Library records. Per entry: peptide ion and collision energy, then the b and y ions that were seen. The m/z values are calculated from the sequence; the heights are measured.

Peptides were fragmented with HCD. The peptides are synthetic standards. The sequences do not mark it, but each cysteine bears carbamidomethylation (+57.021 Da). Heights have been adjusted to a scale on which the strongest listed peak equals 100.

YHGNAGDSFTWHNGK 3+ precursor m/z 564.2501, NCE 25
147.113, 6.0 y1
301.130, 53.0 b2
318.177, 18.0 y3
321.161, 8.0 y5(2+)
358.151, 5.0 b3
371.685, 23.0 y6(2+)
401.659, 8.0 b8(2+)
445.219, 12.0 y7(2+)
455.236, 25.0 y4
488.735, 32.0 y8(2+)
525.717, 7.0 b10(2+)
600.253, 4.0 b6
610.278, 10.0 y11(2+)
641.315, 31.0 y5
667.300, 11.0 y12(2+)
687.286, 13.0 b12(2+)
695.810, 100.0 y13(2+)
715.279, 20.0 b7
742.363, 38.0 y6
764.340, 9.0 y14(2+)
802.311, 25.0 b8
889.432, 11.0 y7
949.380, 13.0 b9
976.464, 6.0 y8

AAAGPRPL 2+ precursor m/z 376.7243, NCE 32
132.102, 3.0 y1
143.081, 44.0 b2
214.119, 3.0 b3
229.155, 13.0 y2
241.658, 13.0 y4(2+)
270.169, 4.0 y5(2+)
305.687, 1.0 y6(2+)
311.177, 8.0 b7(2+)
385.256, 5.0 y3
482.309, 34.0 y4
539.330, 66.0 y5
610.367, 100.0 y6
681.404, 13.0 y7

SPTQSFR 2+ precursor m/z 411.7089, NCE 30
175.119, 21.0 y1
185.092, 21.0 b2
286.140, 3.0 b3
319.666, 1.0 y5(2+)
322.187, 7.0 y2
368.193, 41.0 y6(2+)
409.219, 41.0 y3
537.278, 56.0 y4
638.326, 100.0 y5
648.299, 11.0 b6
735.378, 8.0 y6

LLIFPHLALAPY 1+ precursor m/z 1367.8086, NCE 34
227.175, 100.0 b2
279.134, 22.0 y2
340.259, 72.0 b3
487.328, 18.0 b4
534.292, 2.0 y5
584.381, 10.0 b5
721.440, 85.0 b6
834.524, 58.0 b7
881.488, 5.0 y8
905.561, 97.0 b8
1018.645, 42.0 b9
1089.682, 27.0 b10

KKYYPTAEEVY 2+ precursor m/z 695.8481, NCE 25
182.081, 31.0 y1
257.197, 6.0 b2
281.150, 33.0 y2
410.192, 2.0 y3
420.261, 7.0 b3
491.256, 11.0 b8(2+)
539.235, 2.0 y4
555.777, 83.0 b9(2+)
583.324, 34.0 b4
605.311, 100.0 b10(2+)
680.377, 3.0 b5
781.424, 6.0 b6
808.372, 24.0 y7
852.461, 10.0 b7
971.436, 6.0 y8
981.504, 17.0 b8
1110.547, 74.0 b9
1134.499, 2.0 y9
1209.615, 24.0 b10
1262.594, 2.0 y10

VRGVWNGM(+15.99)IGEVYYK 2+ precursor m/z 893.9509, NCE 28
147.113, 70.6 y1
256.177, 17.7 b2
310.176, 100.0 y2
412.267, 15.3 b4
473.239, 81.2 y3
572.308, 38.8 y4
608.301, 47.1 b11(2+)
657.835, 18.8 b12(2+)
739.366, 17.7 b13(2+)
758.372, 32.9 y6
871.456, 15.3 y7
916.446, 21.2 b8
1029.530, 16.5 b9
1215.594, 51.8 b11
1314.662, 48.2 b12
1477.726, 52.9 b13
1640.789, 16.5 b14

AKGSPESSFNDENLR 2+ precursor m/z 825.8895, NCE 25
175.119, 8.0 y1
200.139, 24.0 b2
288.203, 4.0 y2
344.193, 44.0 b4
402.246, 8.0 y3
531.289, 25.0 y4
570.288, 7.0 b6
646.315, 5.0 y5
654.297, 37.0 y11(2+)
657.320, 6.0 b7
697.813, 10.0 y12(2+)
726.323, 10.0 y13(2+)
744.352, 3.0 b8
760.358, 11.0 y6
790.371, 17.0 y14(2+)
891.421, 5.0 b9
907.427, 9.0 y7
994.459, 15.0 y8
1081.491, 22.0 y9
1120.491, 13.0 b11
1210.533, 5.0 y10
1249.533, 3.0 b12
1307.586, 100.0 y11
1394.618, 10.0 y12
1451.640, 50.0 y13
1476.660, 3.0 b14

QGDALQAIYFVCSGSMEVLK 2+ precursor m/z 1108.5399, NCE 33
147.113, 30.0 y1
186.087, 12.0 b2
260.197, 13.0 y2
301.114, 34.0 b3
359.265, 11.0 y3
372.151, 33.0 b4
485.235, 41.0 b5
613.294, 9.0 b6
619.348, 12.0 y5
684.331, 34.0 b7
706.380, 10.0 y6
763.402, 17.0 y7
850.434, 41.0 y8
1010.465, 83.0 y9
1109.533, 100.0 y10
1256.601, 70.0 y11
1419.665, 87.0 y12
1532.749, 17.0 y13
1603.786, 37.0 y14